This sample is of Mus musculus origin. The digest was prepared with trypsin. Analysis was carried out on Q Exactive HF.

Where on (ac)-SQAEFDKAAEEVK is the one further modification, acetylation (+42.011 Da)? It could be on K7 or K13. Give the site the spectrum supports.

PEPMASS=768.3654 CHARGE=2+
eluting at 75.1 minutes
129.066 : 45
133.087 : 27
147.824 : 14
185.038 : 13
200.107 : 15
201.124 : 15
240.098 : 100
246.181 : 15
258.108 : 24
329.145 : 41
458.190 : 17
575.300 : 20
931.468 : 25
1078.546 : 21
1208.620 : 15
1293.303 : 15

K7 bears the modification, and the peptide is (ac)-SQAEFDK(ac)AAEEVK. Checked against y2 at 246.181 and y5 at 575.300: K7 fits, no fit for K13.

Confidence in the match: 0.99
Explained peaks: 240.098 b2-H2O; 246.181 y2; 258.108 b2; 329.145 b3; 458.190 b4; 575.300 y5; 931.468 y8; 1078.546 y9